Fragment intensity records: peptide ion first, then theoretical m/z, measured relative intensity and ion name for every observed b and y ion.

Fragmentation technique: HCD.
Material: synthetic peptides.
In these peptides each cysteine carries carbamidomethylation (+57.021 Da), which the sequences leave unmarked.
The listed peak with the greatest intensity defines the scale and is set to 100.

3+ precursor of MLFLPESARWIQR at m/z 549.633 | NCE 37
175.119=15 <y1>
245.132=22 <b2>
303.178=1 <y2>
392.200=9 <b3>
416.262=2 <y3>
458.759=15 <y7++>
523.279=3 <b9++>
571.807=77 <y9++>
602.341=5 <y4>
628.349=30 <y10++>
701.883=100 <y11++>
758.425=24 <y12++>
1142.607=4 <y9>

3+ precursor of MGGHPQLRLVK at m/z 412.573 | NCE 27
147.113=8 <y1>
189.069=2 <b2>
246.091=1 <b3>
383.150=4 <b4>
427.285=31 <y7++>
439.227=2 <b8++>
495.814=8 <y8++>
524.325=6 <y9++>
545.303=2 <b10++>
552.835=100 <y10++>
628.450=4 <y5>
756.509=3 <y6>
853.562=36 <y7>

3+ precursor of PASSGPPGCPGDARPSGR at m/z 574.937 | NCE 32
169.097=28 <b2>
175.119=4 <y1>
256.129=14 <b3>
322.185=30 <y6++>
343.161=4 <b4>
400.183=4 <b5>
416.225=4 <y4>
456.736=5 <y9++>
536.751=2 <y10++>
565.262=10 <y11++>
572.326=2 <y5>
613.788=30 <y12++>
643.363=23 <y6>
654.294=3 <b14++>
662.315=54 <y13++>
690.826=44 <y14++>
734.341=34 <y15++>
777.858=100 <y16++>
811.340=2 <b9>
813.376=51 <y17++>
1080.442=3 <b12>

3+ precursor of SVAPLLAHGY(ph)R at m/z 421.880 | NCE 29
175.119=25 <y1>
187.108=70 <b2>
258.145=5 <b3>
306.618=23 <y4++>
342.137=12 <y5++>
398.679=28 <y6++>
455.221=30 <y7++>
475.170=47 <y3>
503.747=100 <y8++>
539.266=54 <y9++>
612.229=83 <y4>
683.266=84 <y5>
796.350=65 <y6>
909.434=35 <y7>
1006.487=5 <y8>

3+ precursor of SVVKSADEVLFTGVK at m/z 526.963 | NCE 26
147.113=8 <y1>
187.108=22 <b2>
276.163=3 <y5++>
286.176=2 <b3>
303.203=8 <y3>
332.705=13 <y6++>
382.239=4 <y7++>
404.250=21 <y4>
408.709=8 <b8++>
458.243=4 <b9++>
551.319=84 <y5>
572.340=2 <b6>
583.309=6 <y11++>
638.843=2 <b12++>
647.356=9 <y12++>
664.403=100 <y6>
687.367=11 <b7>
696.890=58 <y13++>
746.424=2 <y14++>
763.471=15 <y7>
816.410=65 <b8>
892.514=4 <y8>
915.478=33 <b9>
1028.562=3 <b10>
1165.610=8 <y11>

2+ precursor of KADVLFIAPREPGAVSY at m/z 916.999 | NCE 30
182.081=12 <y1>
200.139=5 <b2>
269.113=19 <y2>
315.166=19 <b3>
414.235=23 <b4>
527.319=35 <b5>
593.293=10 <y6>
674.387=41 <b6>
733.412=21 <b14++>
782.946=32 <b15++>
787.471=35 <b7>
826.462=20 <b16++>
858.508=31 <b8>
975.489=85 <y9>
1046.526=100 <y10>
1159.611=72 <y11>
1306.679=71 <y12>
1419.763=27 <y13>

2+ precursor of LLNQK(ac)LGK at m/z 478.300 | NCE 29
147.113=4 <y1>
204.134=13 <y2>
227.175=21 <b2>
244.166=1 <y4++>
317.218=11 <y3>
341.218=4 <b3>
365.216=5 <y6++>
421.758=6 <y7++>
469.277=2 <b4>
487.324=17 <y4>
615.382=11 <y5>
639.382=4 <b5>
729.425=100 <y6>
842.509=24 <y7>

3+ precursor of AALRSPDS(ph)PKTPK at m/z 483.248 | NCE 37
143.081=27 <b2>
147.113=51 <y1>
244.166=100 <y2>
250.153=7 <b5++>
256.166=4 <b3>
285.684=20 <y5++>
345.213=30 <y3>
412.267=16 <b4>
473.308=5 <y4>
499.299=25 <b5>
570.361=10 <y5>
596.352=5 <b6>
602.790=5 <b11++>
653.332=4 <y11++>
711.378=36 <b7>

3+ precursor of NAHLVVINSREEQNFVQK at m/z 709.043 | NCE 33
147.113=30 <y1>
186.087=5 <b2>
275.171=35 <y2>
323.146=100 <b3>
374.240=16 <y3>
431.251=2 <b8++>
436.230=44 <b4>
521.308=6 <y4>
535.299=28 <b5>
589.302=2 <y9++>
617.339=3 <b11++>
634.367=16 <b6>
681.860=7 <b12++>
689.839=4 <y11++>
745.889=22 <b13++>
746.381=28 <y12++>
763.410=4 <y6>
795.915=29 <y13++>
802.911=39 <b14++>
845.450=67 <y14++>
876.445=18 <b15++>
892.452=4 <y7>
901.992=51 <y15++>
925.979=3 <b16++>
970.521=8 <y16++>
1021.495=3 <y8>
1177.596=1 <y9>
1264.628=2 <y10>
1378.671=4 <y11>
1491.755=3 <y12>
1590.823=2 <y13>

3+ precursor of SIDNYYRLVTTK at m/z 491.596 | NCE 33
147.113=21 <y1>
175.108=1 <y3++>
201.123=19 <b2>
248.160=23 <y2>
316.150=2 <b3>
349.208=19 <y3>
359.235=1 <y6++>
440.766=5 <y7++>
448.277=3 <y4>
522.298=9 <y8++>
579.319=25 <y9++>
636.833=100 <y10++>
693.375=4 <y11++>
717.462=3 <y6>
880.525=6 <y7>
1025.505=9 <b8>
1043.588=4 <y8>